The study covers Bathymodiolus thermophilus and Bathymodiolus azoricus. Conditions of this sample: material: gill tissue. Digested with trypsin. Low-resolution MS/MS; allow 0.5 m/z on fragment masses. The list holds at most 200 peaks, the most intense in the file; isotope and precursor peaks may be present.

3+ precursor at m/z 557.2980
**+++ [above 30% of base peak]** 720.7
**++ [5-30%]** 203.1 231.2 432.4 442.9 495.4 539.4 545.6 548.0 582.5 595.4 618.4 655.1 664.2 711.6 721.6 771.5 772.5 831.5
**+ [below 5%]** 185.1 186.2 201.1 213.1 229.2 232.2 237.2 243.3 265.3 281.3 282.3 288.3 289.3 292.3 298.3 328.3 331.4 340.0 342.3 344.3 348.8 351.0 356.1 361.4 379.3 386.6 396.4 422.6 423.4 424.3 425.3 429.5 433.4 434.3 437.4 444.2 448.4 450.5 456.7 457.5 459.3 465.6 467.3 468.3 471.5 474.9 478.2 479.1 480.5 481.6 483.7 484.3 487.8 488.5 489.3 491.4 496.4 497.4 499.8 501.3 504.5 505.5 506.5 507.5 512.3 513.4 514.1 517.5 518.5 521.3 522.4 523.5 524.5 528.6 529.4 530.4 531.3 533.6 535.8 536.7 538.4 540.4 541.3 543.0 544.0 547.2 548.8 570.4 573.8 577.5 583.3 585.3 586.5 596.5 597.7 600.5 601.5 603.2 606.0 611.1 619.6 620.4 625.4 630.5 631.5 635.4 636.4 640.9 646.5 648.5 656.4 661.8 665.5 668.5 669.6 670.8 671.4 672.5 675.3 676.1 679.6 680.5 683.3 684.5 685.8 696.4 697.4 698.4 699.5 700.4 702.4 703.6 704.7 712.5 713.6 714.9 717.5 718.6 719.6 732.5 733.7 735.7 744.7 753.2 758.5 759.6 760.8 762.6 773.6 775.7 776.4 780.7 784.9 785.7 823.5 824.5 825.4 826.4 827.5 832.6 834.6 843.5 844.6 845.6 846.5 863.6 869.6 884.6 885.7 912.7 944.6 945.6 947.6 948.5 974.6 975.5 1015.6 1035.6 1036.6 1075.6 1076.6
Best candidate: TEIYKPLETYTVGR
Confidence in the match: 99%
Chemical formula: C76H120N18O24 | Theoretical neutral mass: 1668.8723 Da | Intensity explained: 36% | Bond coverage: 7 of 13 | Residues the ladder does not order: T1-E2, K5-E8, V12-R14
Fragment matches:
  331.4 y3+
  432.4 y4+
  595.4 y5+
  696.4 y6+
  582.5 y10++
  664.2 y11++
  720.7 y12++
  231.2 b2+
  344.3 b3+
  974.6 b8+
  538.4 b9++
  618.4 b5-NH3+
  433.4 y4+ M+1
  596.5 y5+ M+1
  619.6 b5-NH3+ M+1
  697.4 y6+ M+1
  975.5 b8+ M+1